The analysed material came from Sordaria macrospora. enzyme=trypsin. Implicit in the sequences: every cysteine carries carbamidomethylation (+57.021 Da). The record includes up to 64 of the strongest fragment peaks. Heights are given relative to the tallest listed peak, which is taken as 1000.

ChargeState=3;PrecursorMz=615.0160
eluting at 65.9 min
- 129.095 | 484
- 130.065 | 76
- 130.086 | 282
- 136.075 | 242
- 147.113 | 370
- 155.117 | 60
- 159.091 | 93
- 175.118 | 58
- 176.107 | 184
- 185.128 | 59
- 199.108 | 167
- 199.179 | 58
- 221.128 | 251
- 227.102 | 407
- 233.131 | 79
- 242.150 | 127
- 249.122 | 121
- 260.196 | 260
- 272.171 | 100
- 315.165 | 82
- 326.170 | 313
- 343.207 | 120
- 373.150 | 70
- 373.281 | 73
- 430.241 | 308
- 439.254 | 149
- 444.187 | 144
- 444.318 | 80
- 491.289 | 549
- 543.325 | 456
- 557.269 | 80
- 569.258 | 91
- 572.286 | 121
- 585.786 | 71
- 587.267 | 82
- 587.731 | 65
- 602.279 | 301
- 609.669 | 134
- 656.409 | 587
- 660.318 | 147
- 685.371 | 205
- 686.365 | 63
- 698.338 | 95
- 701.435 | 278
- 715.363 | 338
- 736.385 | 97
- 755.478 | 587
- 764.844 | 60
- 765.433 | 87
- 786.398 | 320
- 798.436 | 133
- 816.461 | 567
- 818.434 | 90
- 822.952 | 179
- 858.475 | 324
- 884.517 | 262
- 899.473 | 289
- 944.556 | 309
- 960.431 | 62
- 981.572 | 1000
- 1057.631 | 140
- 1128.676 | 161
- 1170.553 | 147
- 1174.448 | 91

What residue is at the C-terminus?
Residue: lysine (K).

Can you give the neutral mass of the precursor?
Using (m/z − 1.00728) × 3, the mass is 1842.026 Da.

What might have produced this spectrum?
KADGTEIALKDWAALIK
Assignment confidence: 99%

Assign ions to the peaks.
{"147.113": "y1", "260.196": "y2", "373.281": "y3", "444.318": "y4", "701.435": "y6", "816.461": "y7", "944.556": "y8", "1057.631": "y9", "1128.676": "y10", "315.165": "b3", "602.279": "b6", "715.363": "b7", "786.398": "b8", "130.086": "y1-NH3", "698.338": "b7-NH3", "373.150": "DWA internal", "444.187": "DWAA internal", "159.091": "immonium W"}